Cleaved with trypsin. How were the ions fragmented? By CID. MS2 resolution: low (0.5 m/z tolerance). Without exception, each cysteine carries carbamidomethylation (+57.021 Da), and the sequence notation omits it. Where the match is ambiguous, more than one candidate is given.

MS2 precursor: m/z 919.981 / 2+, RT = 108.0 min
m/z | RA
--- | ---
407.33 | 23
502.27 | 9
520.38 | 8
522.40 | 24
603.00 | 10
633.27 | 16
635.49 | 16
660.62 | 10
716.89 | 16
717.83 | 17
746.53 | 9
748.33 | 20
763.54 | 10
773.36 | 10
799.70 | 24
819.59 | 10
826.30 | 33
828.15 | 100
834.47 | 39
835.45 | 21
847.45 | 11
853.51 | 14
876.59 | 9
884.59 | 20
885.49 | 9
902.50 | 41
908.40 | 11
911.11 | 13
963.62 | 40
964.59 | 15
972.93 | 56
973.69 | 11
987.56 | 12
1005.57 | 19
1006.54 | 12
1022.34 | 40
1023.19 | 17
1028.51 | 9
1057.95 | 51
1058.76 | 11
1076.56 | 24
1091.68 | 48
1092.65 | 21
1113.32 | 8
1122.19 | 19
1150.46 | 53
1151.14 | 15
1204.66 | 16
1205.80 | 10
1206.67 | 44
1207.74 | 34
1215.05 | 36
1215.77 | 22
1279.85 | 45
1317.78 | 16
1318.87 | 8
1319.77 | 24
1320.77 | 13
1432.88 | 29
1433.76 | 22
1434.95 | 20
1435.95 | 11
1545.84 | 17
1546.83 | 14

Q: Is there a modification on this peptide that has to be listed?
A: No modification to report.

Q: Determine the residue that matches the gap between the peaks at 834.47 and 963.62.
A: A difference of 129.15 is observed; it matches glutamate (E), residue mass 129.04.

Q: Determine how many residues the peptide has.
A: It has 16 residues.

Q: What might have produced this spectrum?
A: ALGYDIDKEAQIDLFK
Conf.: very high

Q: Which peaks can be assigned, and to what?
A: 407.33 (y3); 502.27 (b5-H2O); 520.38 (b5); 522.40 (y4); 603.00 (b11(2+)); 633.27 (b6); 635.49 (y5); 660.62 (y11(2+)); 716.89 (b13(2+)); 746.53 (y6-NH3); 748.33 (b7); 763.54 (y6); 799.70 (y13(2+)); 828.15 (y14(2+)); 834.47 (y7); 835.45 (y7 M+1); 876.59 (b8); 884.59 (y15(2+)); 911.11 (parent-H2O(2+)); 963.62 (y8); 964.59 (y8 M+1); 987.56 (b9-H2O); 1005.57 (b9); 1006.54 (b9 M+1); 1076.56 (b10); 1091.68 (y9); 1092.65 (y9 M+1); 1204.66 (b11); 1205.80 (b11 M+1); 1206.67 (y10); 1207.74 (y10 M+1); 1317.78 (b12); 1318.87 (b12 M+1); 1319.77 (y11); 1320.77 (y11 M+1); 1432.88 (b13); 1433.76 (b13 M+1); 1545.84 (b14); 1546.83 (b14 M+1)